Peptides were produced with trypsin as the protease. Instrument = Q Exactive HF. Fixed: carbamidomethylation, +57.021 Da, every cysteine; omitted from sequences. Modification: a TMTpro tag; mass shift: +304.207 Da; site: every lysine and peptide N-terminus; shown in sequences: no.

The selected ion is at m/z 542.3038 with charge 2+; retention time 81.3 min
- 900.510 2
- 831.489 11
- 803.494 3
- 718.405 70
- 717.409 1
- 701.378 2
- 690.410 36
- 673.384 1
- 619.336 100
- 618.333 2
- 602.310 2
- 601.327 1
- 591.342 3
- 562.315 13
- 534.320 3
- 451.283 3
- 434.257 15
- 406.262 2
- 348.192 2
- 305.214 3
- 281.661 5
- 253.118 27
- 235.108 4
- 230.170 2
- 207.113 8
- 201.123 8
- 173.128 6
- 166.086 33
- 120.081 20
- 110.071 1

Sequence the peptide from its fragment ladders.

The precursor, m/z 542.3038 with charge state 2+, has neutral mass 1082.593 Da.

b ions, from the N-terminus, starting at a proton (1.007):
b1 434.257: +433.250 = E with the terminal +304.21
b2 562.315: +128.058 = Q
b3 619.336: +57.021 = G
b4 718.405: +99.069 = V
b5 831.489: +113.084 = L/I
Taking water and the last b ion from MH+ leaves 234.10 = maybe A + Y, or F + S, or H + P; order not shown

What the steps support is EQGVL<gap 234.10>; they leave the rest open. L = Leu or Ile.

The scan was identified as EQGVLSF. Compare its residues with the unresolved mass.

234.10 = SF (calculated 234.100)
The whole peptide comes to 1082.593 Da, against 1082.593 measured.

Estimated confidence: 99%
Labelled peaks:
m/z 120.081: immonium F
m/z 166.086: y1
m/z 173.128: int. LS-CO
m/z 201.123: int. LS
m/z 235.108: y2-H2O
m/z 253.118: y2
m/z 305.214: tag ion
m/z 348.192: y3-H2O
m/z 406.262: a1
m/z 434.257: b1
m/z 534.320: a2
m/z 562.315: b2
m/z 591.342: a3
m/z 601.327: b3-H2O
m/z 602.310: b3-NH3
m/z 619.336: b3
m/z 690.410: a4
m/z 701.378: b4-NH3
m/z 718.405: b4
m/z 803.494: a5
m/z 831.489: b5
m/z 900.510: b6-H2O